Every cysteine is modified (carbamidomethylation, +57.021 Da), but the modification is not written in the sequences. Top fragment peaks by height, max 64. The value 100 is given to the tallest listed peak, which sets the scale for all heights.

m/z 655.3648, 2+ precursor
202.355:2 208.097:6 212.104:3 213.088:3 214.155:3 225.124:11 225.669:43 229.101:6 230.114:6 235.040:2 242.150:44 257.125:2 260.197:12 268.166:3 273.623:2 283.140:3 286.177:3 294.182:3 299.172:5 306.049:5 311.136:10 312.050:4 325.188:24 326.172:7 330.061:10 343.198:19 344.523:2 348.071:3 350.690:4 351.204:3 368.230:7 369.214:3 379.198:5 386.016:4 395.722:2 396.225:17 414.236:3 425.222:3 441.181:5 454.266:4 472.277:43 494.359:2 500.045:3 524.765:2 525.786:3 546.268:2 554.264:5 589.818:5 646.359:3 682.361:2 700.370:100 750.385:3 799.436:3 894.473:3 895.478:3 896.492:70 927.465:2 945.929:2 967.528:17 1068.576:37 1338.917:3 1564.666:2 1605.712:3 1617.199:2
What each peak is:
260.20,y2
472.28,y4
700.37,y6
350.69,y6²⁺
799.44,y7
896.49,y8
967.53,y9
1068.58,y10
242.15,b2
343.20,b3
414.24,b4
454.27,y4-H2O
682.36,y6-H2O
525.79,y10-H2O²⁺
589.82,y11-H2O²⁺
225.12,b2-NH3
325.19,b3-H2O
326.17,b3-NH3
396.23,b4-H2O
214.16,a2
646.36,precursor-H2O²⁺
212.10,QT-H2O internal
213.09,PD internal
229.10,PM internal
230.11,QT internal
268.17,APV internal
294.18,PVP internal
369.21,TAPV internal
425.22,PVPM internal
441.18,PMPD internal
554.26,PMPDL internal
Sequence: LQTAPVPMPDLK - 0.99
PTMs: none
Molecular formula: C59H100N14O17S
Mass error: +3.0 ppm
Order not shown by the fragments: L1-Q2, P7-M8, P9-D10, L11-K12

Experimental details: Enzyme: trypsin. Fragment spectra were generated by HCD and measured on Orbitrap Exploris 480.